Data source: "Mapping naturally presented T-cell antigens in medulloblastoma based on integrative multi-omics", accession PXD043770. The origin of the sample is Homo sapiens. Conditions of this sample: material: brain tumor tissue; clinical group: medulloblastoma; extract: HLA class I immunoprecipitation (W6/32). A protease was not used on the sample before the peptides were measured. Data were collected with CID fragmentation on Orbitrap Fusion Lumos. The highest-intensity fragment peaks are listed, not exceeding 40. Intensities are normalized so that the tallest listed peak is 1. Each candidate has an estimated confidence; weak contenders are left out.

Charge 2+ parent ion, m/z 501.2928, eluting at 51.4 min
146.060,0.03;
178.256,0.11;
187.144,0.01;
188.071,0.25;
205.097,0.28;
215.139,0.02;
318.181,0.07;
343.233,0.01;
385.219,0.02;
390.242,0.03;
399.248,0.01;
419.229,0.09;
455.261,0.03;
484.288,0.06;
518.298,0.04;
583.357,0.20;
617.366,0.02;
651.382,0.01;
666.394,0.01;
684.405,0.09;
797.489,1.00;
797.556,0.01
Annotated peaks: 797.49 -> b8; 205.10 -> y1; 583.36 -> b6; 684.41 -> b7; 419.23 -> y3; 318.18 -> y2; 484.29 -> b5; 518.30 -> y4; 390.24 -> b8-H2O^2; 385.22 -> b4; 617.37 -> y5; 215.14 -> int. TI; 187.14 -> int. TI-CO; 666.39 -> b7-H2O; 399.25 -> b8^2
Possible peptides:
1. KAGQVVTIW	99%
Elemental formula: C47H76N12O12
Theoretical neutral mass: 1000.5706 Da
Error: +0.5 ppm
Protein match: Prelamin-A/C (LMNA, P02545)
Precursor neutral mass: 1000.571 Da